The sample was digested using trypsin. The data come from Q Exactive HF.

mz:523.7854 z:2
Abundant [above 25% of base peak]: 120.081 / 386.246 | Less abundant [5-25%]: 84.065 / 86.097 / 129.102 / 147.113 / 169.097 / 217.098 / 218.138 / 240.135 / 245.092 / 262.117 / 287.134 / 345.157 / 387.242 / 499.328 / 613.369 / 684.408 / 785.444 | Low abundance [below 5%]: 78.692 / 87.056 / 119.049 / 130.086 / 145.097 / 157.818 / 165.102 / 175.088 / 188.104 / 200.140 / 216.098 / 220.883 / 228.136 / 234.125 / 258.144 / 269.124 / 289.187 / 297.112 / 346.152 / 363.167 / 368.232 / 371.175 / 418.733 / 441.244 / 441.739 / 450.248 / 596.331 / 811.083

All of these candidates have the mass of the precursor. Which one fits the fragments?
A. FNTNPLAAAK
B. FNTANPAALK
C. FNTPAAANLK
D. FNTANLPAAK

Answer: D

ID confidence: near certain
Annotation:
86.097  immonium L/I
87.056  immonium N
120.081  immonium F
129.102  y1-18
130.086  y1-17
147.113  y1
169.097  PA internal
188.104  NT-28 internal
200.140  y2-18
216.098  NT internal
228.136  NL internal
234.125  a2
240.135  PAA internal
245.092  b2-17
262.117  b2
269.124  NTA-18 internal
287.134  NTA internal
289.187  y3
345.157  b3-18
363.167  b3
368.232  y4-18
386.246  y4
441.244  y9-18^2
441.739  y9-17^2
450.248  y9^2
499.328  y5
596.331  y6-17
613.369  y6
684.408  y7
785.444  y8